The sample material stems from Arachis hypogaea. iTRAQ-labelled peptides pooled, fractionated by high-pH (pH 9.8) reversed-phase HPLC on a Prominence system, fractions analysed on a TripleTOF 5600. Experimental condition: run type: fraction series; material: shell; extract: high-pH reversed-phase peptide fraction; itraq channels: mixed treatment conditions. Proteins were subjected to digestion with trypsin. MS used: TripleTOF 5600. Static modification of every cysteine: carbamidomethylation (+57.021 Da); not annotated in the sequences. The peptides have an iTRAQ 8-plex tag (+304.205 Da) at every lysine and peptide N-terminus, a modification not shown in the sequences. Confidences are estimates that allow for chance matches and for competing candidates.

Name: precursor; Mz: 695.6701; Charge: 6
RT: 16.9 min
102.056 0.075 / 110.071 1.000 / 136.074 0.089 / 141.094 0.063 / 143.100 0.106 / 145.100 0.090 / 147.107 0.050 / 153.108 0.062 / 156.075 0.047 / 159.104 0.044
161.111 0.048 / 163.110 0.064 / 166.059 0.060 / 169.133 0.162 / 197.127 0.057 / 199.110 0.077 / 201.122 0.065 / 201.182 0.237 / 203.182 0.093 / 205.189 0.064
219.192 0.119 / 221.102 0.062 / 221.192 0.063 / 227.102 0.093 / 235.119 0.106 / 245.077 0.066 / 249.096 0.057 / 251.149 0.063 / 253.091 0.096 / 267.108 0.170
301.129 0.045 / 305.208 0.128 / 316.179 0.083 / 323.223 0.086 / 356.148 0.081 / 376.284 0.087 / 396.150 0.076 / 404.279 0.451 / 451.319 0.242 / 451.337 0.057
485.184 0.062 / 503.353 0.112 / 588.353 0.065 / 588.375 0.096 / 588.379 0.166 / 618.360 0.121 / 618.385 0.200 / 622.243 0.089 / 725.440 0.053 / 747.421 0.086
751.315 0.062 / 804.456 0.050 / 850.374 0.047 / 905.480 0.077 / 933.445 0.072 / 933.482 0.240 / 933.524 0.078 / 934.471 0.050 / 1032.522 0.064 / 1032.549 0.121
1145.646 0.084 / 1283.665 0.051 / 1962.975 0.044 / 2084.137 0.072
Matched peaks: y1 (451.32); y2 (588.38); y3 (725.44); b1 (404.28); b2 (503.35); b3 (618.39); b4 (747.42); b5 (804.46); b6 (933.48); b7 (1032.55); b8 (1145.65); b15 (1962.98); a1 (376.28); internal PE-CO (199.11); internal PE (227.10); internal HP (235.12); internal DE (245.08); internal LH (251.15); internal EH (267.11); internal YH (301.13); internal PEE (356.15); internal EEH (396.15); imm(E) (102.06); imm(H) (110.07); imm(Y) (136.07)
Proposed peptide: VVDEGEVLHPVPEEEHEVEEYHDAQDEHHK
How sure: 0.90
Theoretical neutral mass: 4167.9871 Da | Precursor mass error: -2.4 ppm | Explained intensity: 56% | Bonds covered: 12 of 29 | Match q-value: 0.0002